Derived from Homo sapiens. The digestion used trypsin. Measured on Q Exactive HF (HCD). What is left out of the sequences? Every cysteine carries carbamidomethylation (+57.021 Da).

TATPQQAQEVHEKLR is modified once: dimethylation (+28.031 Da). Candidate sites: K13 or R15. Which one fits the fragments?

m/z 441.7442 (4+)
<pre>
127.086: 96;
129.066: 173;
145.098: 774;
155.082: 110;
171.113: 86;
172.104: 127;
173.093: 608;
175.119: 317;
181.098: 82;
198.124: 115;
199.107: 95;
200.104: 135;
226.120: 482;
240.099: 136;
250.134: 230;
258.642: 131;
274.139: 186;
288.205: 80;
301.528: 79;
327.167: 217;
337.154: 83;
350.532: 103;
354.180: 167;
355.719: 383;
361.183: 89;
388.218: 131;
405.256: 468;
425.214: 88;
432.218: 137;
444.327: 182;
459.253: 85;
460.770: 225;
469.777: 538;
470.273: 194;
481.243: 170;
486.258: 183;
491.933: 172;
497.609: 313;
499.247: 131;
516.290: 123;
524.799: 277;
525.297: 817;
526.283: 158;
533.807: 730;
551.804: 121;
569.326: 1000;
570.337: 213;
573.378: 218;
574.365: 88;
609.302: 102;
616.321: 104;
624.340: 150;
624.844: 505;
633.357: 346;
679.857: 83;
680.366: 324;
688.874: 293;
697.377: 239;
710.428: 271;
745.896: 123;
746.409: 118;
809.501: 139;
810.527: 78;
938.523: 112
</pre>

The fragment evidence, y1 at 175.119 and y2 at 288.205, agrees with K13 but not with R15. K13 bears the modification, and the peptide is TATPQQAQEVHEK[Dimethyl]LR.

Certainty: 0.90
Peak labels:
145.10  a2
155.08  b2-18
171.11  internal-TP-28
173.09  b2
175.12  y1
181.10  internal-TP-18
198.12  internal-PQ-28
199.11  internal-TP
200.10  internal-QA
226.12  internal-PQ
274.14  b3
288.21  y2
327.17  internal-TPQ
354.18  internal-PQQ
355.72  y5^2
405.26  y6^2
425.21  internal-PQQA
444.33  y3
460.77  y7-18^2
469.78  y7^2
481.24  b5-18
497.61  y12^3
499.25  b5
524.80  y8-18^2
525.30  y8-17^2
533.81  y8^2
569.33  y9^2
573.38  y4
609.30  b6-18
624.34  y10-18^2
624.84  y10-17^2
633.36  y10^2
688.87  y11-17^2
697.38  y11^2
710.43  y5
745.90  y12^2
809.50  y6